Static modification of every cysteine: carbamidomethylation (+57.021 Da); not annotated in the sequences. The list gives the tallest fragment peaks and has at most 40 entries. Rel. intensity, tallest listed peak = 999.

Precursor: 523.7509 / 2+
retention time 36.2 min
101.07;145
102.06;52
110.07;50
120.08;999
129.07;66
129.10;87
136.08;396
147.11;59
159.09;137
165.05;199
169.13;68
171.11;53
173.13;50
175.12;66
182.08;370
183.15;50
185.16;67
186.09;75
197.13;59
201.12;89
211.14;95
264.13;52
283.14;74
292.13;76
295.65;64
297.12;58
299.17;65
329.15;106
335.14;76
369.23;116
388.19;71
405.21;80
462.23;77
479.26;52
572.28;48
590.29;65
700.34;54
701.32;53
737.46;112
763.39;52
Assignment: QYLGQQFY
ID confidence: 99%
Mods: none | Formula: C50H67N11O14 | Calculated mass: 1045.4869 Da | Precursor mass error: +0.3 ppm | Measured neutral mass: 1045.487 Da | Termini: one end was not made by the enzyme
Ion assignments:
120.08  F immonium
136.08  Y immonium
182.08  y1
101.07  a1
329.15  y2
405.21  b3
462.23  b4
292.13  b2
186.09  internal GQ
388.19  b3-NH3
299.17  internal LGQ
590.29  b5
700.34  b6-H2O
171.11  internal LG
701.32  b6-NH3
264.13  a2
572.28  b5-H2O

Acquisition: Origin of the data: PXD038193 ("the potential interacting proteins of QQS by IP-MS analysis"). Source organism: Arabidopsis thaliana. Sample details: material: anthers; time: flower stage 12-15; genotype: QQS overexpression (35S:QQS-GFP); extract: anti-GFP immunoprecipitation. Proteins were cut into peptides with trypsin. Tandem mass spectra were obtained on LTQ by means of HCD fragmentation.